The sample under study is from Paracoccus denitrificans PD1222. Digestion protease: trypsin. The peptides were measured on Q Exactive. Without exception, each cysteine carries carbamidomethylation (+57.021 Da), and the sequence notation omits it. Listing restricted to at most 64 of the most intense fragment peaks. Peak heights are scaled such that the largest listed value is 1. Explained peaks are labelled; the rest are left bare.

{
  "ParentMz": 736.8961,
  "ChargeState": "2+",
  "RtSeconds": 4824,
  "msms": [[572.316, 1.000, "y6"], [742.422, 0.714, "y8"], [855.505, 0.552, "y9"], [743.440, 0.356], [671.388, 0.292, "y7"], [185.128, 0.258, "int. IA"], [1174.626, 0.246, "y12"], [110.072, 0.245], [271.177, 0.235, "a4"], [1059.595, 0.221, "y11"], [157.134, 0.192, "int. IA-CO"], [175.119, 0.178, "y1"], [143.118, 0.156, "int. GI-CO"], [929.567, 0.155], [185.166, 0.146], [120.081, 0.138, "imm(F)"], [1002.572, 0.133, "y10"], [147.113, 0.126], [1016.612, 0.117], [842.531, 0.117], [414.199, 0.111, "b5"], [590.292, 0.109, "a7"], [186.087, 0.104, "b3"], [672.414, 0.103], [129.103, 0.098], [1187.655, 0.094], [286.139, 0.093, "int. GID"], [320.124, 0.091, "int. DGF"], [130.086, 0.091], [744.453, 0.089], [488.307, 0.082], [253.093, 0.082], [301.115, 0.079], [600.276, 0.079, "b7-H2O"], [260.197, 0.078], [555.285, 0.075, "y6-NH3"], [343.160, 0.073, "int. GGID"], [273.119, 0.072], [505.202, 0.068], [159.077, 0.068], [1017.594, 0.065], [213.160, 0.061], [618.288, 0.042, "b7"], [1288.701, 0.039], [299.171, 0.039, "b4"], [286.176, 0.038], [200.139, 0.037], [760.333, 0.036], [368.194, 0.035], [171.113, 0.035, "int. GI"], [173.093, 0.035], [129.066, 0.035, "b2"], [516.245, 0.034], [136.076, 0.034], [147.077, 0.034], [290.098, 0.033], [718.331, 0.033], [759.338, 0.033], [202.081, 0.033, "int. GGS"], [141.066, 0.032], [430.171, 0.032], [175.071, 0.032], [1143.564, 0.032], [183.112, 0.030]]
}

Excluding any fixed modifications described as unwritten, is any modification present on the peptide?
Nope.

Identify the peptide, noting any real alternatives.
AGGIDGFIAVPGGSVR (near certain, 99%)

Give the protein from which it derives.
Luciferase-like domain-containing protein (Pden_3526, A1B7V2), residues 384 to 399.

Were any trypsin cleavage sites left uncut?
Zero.